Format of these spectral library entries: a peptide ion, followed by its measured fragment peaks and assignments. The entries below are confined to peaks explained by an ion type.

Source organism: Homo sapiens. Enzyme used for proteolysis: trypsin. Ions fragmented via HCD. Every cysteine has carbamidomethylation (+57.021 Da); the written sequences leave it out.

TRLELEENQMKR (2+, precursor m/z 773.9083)
m/z 158.093: 48 y1-NH3
m/z 175.120: 999 y1
m/z 215.139: 48 int LE-CO
m/z 241.130: 324 b2-NH3
m/z 243.134: 167 int LE
m/z 258.157: 157 b2
m/z 286.188: 45 y2-NH3
m/z 354.217: 85 b3-NH3
m/z 356.218: 79 int LEL
m/z 483.261: 46 b4-NH3
m/z 500.284: 183 b4
m/z 645.333: 44 y10++
m/z 676.356: 235 y5
m/z 714.412: 42 a6
m/z 742.406: 185 b6
m/z 764.912: 179 precursor-H2O++
m/z 765.396: 776 precursor-NH3++
m/z 805.400: 225 y6
m/z 871.458: 183 b7
m/z 934.449: 147 y7
m/z 985.489: 85 b8
m/z 1047.528: 287 y8
m/z 1113.561: 94 b9
m/z 1176.570: 135 y9
m/z 1244.593: 95 b10
m/z 1289.664: 268 y10
m/z 1372.688: 496 b11
Estimated confidence: 99%

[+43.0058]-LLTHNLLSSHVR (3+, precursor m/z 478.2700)
m/z 129.102: 269 a1
m/z 157.097: 82 b1
m/z 175.118: 102 y1
m/z 239.114: 62 int TH
m/z 466.241: 125 int LTHN
m/z 498.275: 118 y4
m/z 531.797: 118 y9++
m/z 582.316: 179 y10++
m/z 585.311: 999 y5
m/z 698.391: 273 y6
m/z 735.417: 95 b6
m/z 811.476: 241 y7
m/z 925.523: 351 y8
Estimated confidence: 99%

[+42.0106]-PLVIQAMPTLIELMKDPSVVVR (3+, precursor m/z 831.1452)
m/z 101.072: 42 immonium Q
m/z 102.056: 43 immonium E
m/z 112.076: 45 a1
m/z 140.071: 439 b1
m/z 171.114: 49 int PT-CO
m/z 175.120: 88 y1
m/z 181.098: 47 int PT-H2O
m/z 199.109: 64 int PT
m/z 225.161: 259 a2
m/z 227.175: 43 int LI
m/z 242.151: 81 int IQ
m/z 253.156: 999 b2
m/z 312.193: 51 int PTL
m/z 313.188: 82 int IQA
m/z 324.233: 47 a3
m/z 352.225: 671 b3
m/z 465.312: 78 b4
m/z 563.332: 524 y10-H2O++
m/z 656.413: 554 y6
m/z 771.437: 63 y7
m/z 848.990: 242 y15++
m/z 899.535: 79 y8
m/z 950.035: 60 y17++
m/z 1005.545: 56 y18-NH3++
m/z 1030.568: 59 y9
m/z 1385.788: 57 y12
Estimated confidence: 99%